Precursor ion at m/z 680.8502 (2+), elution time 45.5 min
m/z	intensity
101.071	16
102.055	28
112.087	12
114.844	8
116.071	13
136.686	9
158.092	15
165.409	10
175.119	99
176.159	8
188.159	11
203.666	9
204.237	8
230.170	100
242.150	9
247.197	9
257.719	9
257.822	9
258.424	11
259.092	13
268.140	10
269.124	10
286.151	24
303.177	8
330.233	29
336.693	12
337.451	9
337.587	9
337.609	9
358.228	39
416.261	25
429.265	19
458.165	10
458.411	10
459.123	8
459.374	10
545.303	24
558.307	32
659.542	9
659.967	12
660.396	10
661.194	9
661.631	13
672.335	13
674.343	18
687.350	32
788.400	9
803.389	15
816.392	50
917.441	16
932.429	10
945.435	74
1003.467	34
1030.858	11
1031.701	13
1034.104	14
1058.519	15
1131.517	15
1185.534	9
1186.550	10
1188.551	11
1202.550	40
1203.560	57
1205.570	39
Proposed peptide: [TMT6plex]-QAEEEELQR
Certainty: confident, 99%
Modifications: a TMT 6/10/11-plex tag on the N-terminus
Molecular formula: C53[13C]4H94N15[15N]O22
Matched intensity: 62%
Source protein: Rabenosyn-5 (Rbsn, Q80Y56)
Residues: 510-518
Stretches of unproven order: none
Ion assignments:
175.119 y1
303.177 y2
416.261 y3
545.303 y4
674.343 y5
803.389 y6
932.429 y7
1003.467 y8
358.228 b1
429.265 b2
558.307 b3
687.350 b4
816.392 b5
945.435 b6
1058.519 b7
158.092 y1-NH3
286.151 y2-NH3
330.233 a1
788.400 a5
917.441 a6
672.335 precursor-NH3^2
242.150 internal LQ
259.092 internal EE
101.071 imm Q
102.055 imm E
112.087 imm R-NH3
230.170 whole tag

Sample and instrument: Organism: Mus musculus. Sample conditions: material: primary lung fibroblasts; tmt channels: control, hypoosmotic, hyperosmotic, low temperature, high temperature (duplicates) mixed in one run. Cleavage enzyme: trypsin. Acquisition details: instrument Q Exactive, fragmentation HCD.